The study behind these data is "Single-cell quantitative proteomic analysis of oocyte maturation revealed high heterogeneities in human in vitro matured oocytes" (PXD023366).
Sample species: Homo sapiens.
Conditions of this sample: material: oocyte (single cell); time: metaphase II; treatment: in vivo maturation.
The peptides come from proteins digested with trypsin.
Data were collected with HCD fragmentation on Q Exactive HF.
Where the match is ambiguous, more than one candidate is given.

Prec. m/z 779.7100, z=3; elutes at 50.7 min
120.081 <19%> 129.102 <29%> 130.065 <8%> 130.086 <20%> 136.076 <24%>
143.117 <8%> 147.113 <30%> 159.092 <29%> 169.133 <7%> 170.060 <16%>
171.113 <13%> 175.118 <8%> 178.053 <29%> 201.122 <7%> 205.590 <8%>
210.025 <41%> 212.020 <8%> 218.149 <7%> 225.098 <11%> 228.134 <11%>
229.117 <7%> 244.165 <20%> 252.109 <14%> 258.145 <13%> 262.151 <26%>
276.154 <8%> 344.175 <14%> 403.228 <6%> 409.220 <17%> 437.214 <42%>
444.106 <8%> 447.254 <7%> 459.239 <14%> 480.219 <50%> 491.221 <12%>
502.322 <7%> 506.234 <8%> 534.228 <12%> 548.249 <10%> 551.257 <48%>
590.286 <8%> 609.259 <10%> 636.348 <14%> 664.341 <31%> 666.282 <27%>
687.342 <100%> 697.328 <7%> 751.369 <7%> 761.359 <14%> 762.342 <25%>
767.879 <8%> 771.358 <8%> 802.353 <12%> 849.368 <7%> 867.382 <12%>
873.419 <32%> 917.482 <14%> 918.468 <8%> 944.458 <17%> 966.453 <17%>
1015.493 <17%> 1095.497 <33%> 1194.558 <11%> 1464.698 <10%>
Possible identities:
1. GLEDHESVVEVQAAWPVGGDSR | 99%
Modified residues: none
Chemical formula: C100H153N29O36
Cleavages seen: 13 of 21
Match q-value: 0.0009
Protein match: Growth factor receptor-bound protein 7 (GRB7, Q14451)
Location: 157-178
Protein's organism: Homo sapiens
Neutral mass: 2336.108 Da
Labelled peaks:
| m/z | ion |
|---|---|
| 175.118 | y1 |
| 262.151 | y2 |
| 491.221 | y5 |
| 590.286 | y6 |
| 687.342 | y7 |
| 344.175 | y7(2+) |
| 873.419 | y8 |
| 437.214 | y8(2+) |
| 944.458 | y9 |
| 1015.493 | y10 |
| 171.113 | b2 |
| 867.382 | b8 |
| 966.453 | b9 |
| 1095.497 | b10 |
| 548.249 | b10(2+) |
| 1194.558 | b11 |
| 697.328 | b13(2+) |
| 1464.698 | b14 |
| 534.228 | b5-18 |
| 849.368 | b8-18 |
| 143.117 | a2 |
| 159.092 | W immonium |